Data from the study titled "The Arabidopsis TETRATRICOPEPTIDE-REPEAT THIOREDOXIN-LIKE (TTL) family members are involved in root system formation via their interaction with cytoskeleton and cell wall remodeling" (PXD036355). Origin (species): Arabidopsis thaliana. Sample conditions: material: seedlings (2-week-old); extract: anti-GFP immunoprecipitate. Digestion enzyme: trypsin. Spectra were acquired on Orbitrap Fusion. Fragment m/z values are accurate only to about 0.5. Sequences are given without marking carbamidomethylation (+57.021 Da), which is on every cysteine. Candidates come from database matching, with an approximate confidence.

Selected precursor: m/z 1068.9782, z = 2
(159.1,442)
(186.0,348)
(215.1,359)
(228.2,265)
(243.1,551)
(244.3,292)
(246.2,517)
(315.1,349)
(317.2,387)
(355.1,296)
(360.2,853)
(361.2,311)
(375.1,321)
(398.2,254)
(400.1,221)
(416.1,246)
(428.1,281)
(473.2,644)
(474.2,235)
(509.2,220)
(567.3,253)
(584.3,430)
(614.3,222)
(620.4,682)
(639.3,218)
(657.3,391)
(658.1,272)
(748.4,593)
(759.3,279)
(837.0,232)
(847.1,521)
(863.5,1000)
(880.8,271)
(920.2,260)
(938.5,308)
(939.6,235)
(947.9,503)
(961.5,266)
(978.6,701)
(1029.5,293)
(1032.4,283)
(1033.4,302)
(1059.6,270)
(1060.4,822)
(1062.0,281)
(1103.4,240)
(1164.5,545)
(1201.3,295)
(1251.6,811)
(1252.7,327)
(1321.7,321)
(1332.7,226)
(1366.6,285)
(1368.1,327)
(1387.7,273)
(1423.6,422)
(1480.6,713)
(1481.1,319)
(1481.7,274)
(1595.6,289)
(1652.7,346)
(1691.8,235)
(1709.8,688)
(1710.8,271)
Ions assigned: 159.1 W immonium; 215.1 a2; 228.2 y2-18; 243.1 b2; 246.2 y2; 360.2 y3; 428.1 b4; 473.2 y4; 474.2 y4 13C; 620.4 y5; 639.3 b7-18; 657.3 b7; 748.4 y7; 863.5 y8; 947.9 y19(2+); 961.5 y9-17; 978.6 y9; 1164.5 y10; 1251.6 y11; 1252.7 y11 13C; 1366.6 y12; 1423.6 y13; 1480.6 y14; 1595.6 y15; 1652.7 y16; 1691.8 y17-18; 1709.8 y17; 1710.8 y17 13C
Peptide call: LEGQGGDGGDSWDDGAFLNVK
Est. probability: 99%
Modified residues: none
Precursor error: +1.1 ppm
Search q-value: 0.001
Order not shown by the fragments: L1-E2, G3-Q4, G15-A16, V20-K21